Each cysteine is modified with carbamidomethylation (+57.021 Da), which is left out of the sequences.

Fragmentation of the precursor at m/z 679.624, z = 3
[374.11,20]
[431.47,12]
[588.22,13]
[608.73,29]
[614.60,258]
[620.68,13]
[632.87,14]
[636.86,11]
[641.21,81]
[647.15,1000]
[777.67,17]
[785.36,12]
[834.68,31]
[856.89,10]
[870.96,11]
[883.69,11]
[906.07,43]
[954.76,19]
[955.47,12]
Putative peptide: KAAVLS(ph)DS(ph)EDDAGNASAKK
Confidence in the match: 60%
Lower-ranked matches: KAAVLS(ph)DSEDDAGNAS(ph)AKK 25%
The peaks do not settle the modification site.
Peak annotations, assuming the first:
[374.11,20] ?
[431.47,12] ?
[588.22,13] ?
[608.73,29] ?
[614.60,258] ?
[620.68,13] ?
[632.87,14] ?
[636.86,11] ?
[641.21,81] ?
[647.15,1000] prec-98^3
[777.67,17] ?
[785.36,12] ?
[834.68,31] ?
[856.89,10] ?
[870.96,11] ?
[883.69,11] ?
[906.07,43] y18-98^2
[954.76,19] ?
[955.47,12] ?

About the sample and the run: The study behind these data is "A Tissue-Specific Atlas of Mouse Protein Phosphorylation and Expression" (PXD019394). The biological material was derived from Mus musculus. Sample conditions: run type: fraction series; material: testis; extract: phosphopeptides, SCX-IMAC enrichment; fraction: 11. Proteins were cut into peptides with trypsin. Run on LTQ Orbitrap, fragmented with CID. Expect fragment mass errors of up to 0.5 m/z.